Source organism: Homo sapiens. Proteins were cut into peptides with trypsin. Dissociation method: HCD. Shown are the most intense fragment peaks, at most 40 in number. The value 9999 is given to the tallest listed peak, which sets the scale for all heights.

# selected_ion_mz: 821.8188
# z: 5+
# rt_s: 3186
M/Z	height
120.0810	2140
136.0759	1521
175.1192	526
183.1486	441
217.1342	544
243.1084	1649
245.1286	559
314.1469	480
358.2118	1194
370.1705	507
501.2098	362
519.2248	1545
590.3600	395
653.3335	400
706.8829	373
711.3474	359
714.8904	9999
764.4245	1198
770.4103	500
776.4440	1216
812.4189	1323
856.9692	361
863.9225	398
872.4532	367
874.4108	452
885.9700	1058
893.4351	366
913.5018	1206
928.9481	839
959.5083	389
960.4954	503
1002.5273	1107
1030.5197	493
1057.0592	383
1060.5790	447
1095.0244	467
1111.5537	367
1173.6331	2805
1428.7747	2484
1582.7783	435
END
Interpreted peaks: 120.0810 -> imm. F, 136.0759 -> imm. Y, 175.1192 -> y1, 217.1342 -> internal PF-CO, 243.1084 -> internal QN, 245.1286 -> internal PF, 370.1705 -> b4-H2O, 501.2098 -> b5-H2O, 519.2248 -> b5, 590.3600 -> y5, 711.3474 -> b7-H2O, 714.8904 -> y12++, 764.4245 -> y13++, 776.4440 -> y6, 856.9692 -> y15++, 874.4108 -> b8-H2O, 913.5018 -> y7, 928.9481 -> b17++, 1002.5273 -> y18++, 1060.5790 -> y8, 1428.7747 -> y12
Assignment: TGTQMPIYVTGITNHQNPFSFGNAVPGLTFHWSVTKR isolated at M+1 (80%)
Observed mass: 4104.058 Da (M+1 peak)